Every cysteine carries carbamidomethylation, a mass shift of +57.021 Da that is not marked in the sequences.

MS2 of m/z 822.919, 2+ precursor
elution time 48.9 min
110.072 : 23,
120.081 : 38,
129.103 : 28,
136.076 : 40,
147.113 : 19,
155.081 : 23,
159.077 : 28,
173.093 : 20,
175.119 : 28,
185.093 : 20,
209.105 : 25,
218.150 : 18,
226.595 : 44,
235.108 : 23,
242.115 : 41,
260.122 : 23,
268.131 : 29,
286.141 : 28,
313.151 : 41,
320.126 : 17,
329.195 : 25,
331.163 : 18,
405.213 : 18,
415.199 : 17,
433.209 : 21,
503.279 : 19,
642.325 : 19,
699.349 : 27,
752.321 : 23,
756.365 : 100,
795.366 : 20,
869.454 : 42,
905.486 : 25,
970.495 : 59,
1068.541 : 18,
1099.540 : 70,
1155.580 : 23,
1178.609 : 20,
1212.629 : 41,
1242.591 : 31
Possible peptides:
1) PSTFLETLGGPESPGR (prob. 99%)
Modified residues: none
Share of listed intensity explained: 54%
Cleavages seen: 11 of 15
Measured neutral mass: 1643.823 Da
Termini: one end was not made by the enzyme
Peak annotations:
* 756.365 = y8
* 1099.540 = y11
* 970.495 = y10
* 869.454 = y9
* 242.115 = SPG internal
* 1212.629 = y12
* 120.081 = immonium F
* 268.131 = b3-H2O
* 175.119 = y1
* 286.141 = b3
* 699.349 = y7
* 329.195 = y3
* 155.081 = GP internal
* 433.209 = b4
* 185.093 = b2
* 642.325 = y6
* 405.213 = a4
* 415.199 = b4-H2O

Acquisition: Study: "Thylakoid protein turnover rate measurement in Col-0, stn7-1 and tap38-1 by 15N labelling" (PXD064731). Organism: Arabidopsis thaliana. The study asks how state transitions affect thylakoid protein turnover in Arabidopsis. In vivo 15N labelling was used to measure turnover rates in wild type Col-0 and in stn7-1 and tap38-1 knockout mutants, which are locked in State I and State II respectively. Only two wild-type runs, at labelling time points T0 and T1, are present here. The peptides come from proteins digested with trypsin. MS/MS on Orbitrap Exploris 240, fragmentation by HCD.